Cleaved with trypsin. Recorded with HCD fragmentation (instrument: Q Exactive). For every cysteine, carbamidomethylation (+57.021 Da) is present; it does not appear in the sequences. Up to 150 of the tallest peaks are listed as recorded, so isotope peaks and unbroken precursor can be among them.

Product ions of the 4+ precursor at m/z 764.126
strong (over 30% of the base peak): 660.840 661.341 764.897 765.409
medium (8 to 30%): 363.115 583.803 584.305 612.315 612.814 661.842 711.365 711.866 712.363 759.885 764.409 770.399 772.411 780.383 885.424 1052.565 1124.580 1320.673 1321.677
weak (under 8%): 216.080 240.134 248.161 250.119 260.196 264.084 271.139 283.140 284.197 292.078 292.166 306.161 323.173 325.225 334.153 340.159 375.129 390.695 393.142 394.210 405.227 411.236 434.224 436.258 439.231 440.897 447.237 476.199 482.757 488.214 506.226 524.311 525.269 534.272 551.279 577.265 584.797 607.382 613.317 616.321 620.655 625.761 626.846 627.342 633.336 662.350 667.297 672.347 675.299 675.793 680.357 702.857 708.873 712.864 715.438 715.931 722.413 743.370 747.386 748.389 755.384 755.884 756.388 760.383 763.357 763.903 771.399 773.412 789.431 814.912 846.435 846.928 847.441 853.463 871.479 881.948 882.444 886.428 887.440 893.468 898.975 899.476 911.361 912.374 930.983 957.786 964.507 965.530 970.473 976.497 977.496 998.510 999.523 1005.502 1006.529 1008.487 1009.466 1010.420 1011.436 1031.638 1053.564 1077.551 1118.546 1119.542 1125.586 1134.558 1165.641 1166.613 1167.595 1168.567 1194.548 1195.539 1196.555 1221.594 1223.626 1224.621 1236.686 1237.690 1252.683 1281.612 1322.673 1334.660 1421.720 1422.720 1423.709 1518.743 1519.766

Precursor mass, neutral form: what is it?
With 1.00728 as the proton mass, (m/z − 1.00728) × 4 = 3052.475 Da.

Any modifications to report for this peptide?
No, nothing to report.

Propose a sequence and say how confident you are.
1. AIVGPWSHCWPANGVTPGPAIDHVEVMR (confident, 99%)

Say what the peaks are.
660.840: y12²⁺, 661.341: y12²⁺ isotope, 1320.673: y12, 661.842: y12²⁺ 2nd isotope, 711.365: y13²⁺, 1321.677: y12 isotope, 612.315: y11²⁺, 583.803: y10²⁺, 711.866: y13²⁺ isotope, 885.424: y7, 712.363: y13²⁺ 2nd isotope, 770.399: y6, 584.305: y10²⁺ isotope, 612.814: y11²⁺ isotope, 1166.613: y10, 1322.673: y12 2nd isotope, 1223.626: y11, 1194.548: b10, 662.350: y12²⁺ 3rd isotope, 1421.720: y13, 283.140: PAN internal, 1422.720: y13 isotope, 771.399: y6 isotope, 886.428: y7 isotope, 534.272: y4, 1224.621: y11 isotope, 633.336: y5, 1008.487: b9, 613.317: y11²⁺ 2nd isotope, 998.510: y8, 616.321: y5-NH3, 702.857: y13-NH3²⁺, 551.279: PGPAID internal, 284.197: b3, 323.173: PGPA internal, 620.655: y18³⁺, 846.435: y16²⁺, 405.227: y3, 436.258: PGPAI internal, 712.864: y13²⁺ 3rd isotope, 271.139: NGV internal, 340.159: PANG internal, 306.161: y2, 882.444: y17²⁺ isotope, 439.231: PANGV internal, 440.897: y12³⁺, 881.948: y17²⁺
Likely co-fragmented peptide: APAIGIDLGTTYSCVGVFQHGK [z=3] - 240.134: b3, 772.411: y7, 871.479: y8, 1118.546: y10, 1281.612: y11